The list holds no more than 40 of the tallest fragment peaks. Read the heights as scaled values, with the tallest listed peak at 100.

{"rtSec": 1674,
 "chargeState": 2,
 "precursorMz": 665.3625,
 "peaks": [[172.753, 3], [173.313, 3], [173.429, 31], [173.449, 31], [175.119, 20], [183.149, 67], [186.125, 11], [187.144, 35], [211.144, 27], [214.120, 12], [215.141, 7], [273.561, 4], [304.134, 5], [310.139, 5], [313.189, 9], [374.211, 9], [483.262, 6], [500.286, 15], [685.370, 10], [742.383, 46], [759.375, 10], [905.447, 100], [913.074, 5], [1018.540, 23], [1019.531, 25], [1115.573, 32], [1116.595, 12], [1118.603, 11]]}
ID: TLPIYGGQPIDR
ID confidence: secure, 99%
Modified residues: none; Error: +1.2 ppm; Share of listed intensity explained: 69%; Source protein: ATP-dependent RNA helicase CshA (CD630_07610, Q189V7); Location: 104-115; Taxon: Clostridioides difficile; Stretches of unproven order: T1-L2, G7-Q8, P9-D11
Matched peaks:
905.447 → y(8)
183.149 → int(LP-CO)
742.383 → y(7)
187.144 → a(2)
1115.573 → y(10)
211.144 → int(LP)
1018.540 → y(9)
175.119 → y(1)
500.286 → y(4)
685.370 → y(6)
374.211 → int(PIY)
215.141 → b(2)
483.262 → y(4)-NH3
Likely interfering peptide: NVVIFGQGQVDR (2+, m/z 666.36): b(2) 214.120, b(3) 313.189, y(7) 759.375, y(9) 1019.531, y(10) 1118.603

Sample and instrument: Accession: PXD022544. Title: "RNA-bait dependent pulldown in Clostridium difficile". Sample species: Clostridioides difficile 630. Sample details: strain: 630; material: cell lysate; extract: RNA-bait pull-down eluate (streptavidin beads). Proteolysis: trypsin. Peptides were fragmented with HCD and the spectra were recorded on Orbitrap Fusion.